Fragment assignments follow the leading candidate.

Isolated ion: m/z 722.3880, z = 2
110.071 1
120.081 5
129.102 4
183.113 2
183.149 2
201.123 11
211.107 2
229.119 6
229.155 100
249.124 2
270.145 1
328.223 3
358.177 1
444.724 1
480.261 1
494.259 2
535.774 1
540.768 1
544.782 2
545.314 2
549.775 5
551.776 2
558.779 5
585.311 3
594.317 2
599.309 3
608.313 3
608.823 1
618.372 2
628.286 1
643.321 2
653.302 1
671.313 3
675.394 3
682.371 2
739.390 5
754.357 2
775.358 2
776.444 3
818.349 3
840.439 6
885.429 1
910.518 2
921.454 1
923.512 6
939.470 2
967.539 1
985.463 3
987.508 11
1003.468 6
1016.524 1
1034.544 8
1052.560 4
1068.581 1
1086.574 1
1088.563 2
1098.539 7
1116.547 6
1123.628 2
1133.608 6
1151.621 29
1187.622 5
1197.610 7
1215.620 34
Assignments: y2 = 229.155, b11 = 1215.620, b11-CH4SO = 1151.621, a2 = 201.123, b10-H2O = 1098.539, b11-H2O = 1197.610, b10 = 1116.547, b2 = 229.119, b9 = 1003.468, F immonium = 120.081, b10(2+) = 558.779, b10-H2O(2+) = 549.775, a11 = 1187.622, b6 = 671.313, b11(2+) = 608.313, b11-H2O(2+) = 599.309, b7 = 818.349, y3 = 328.223, b9-H2O = 985.463, b7-CH4SO = 754.357, a6 = 643.321, b9-CH4SO = 939.470, int(FT) = 249.124, b2-H2O = 211.107, a10 = 1088.563, y8 = 910.518, y9 = 967.539, b3-H2O = 358.177, b6-H2O = 653.302, H immonium = 110.071, y10 = 1068.581
Candidate: EVFTGHM(+15.99)GKLVPL
P(correct): 0.99
Monoisotopic mass: 1442.7592 Da; Precursor mass error: +1.6 ppm; Cleavages seen: 9 of 12; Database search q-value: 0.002; Source protein: ATP synthase F(1) complex subunit beta, mitochondrial (ATP5F1B, P06576); Protein positions: 472-484; Protein's organism: Homo sapiens; Precursor neutral mass: 1442.761 Da

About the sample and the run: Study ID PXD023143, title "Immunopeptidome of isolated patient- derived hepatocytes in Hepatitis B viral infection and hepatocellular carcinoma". Sample from Homo sapiens. Conditions of this sample: extract: HLA-I bound peptides (immunoprecipitation). No protease was added before measurement. Measured on Orbitrap Fusion Lumos (HCD).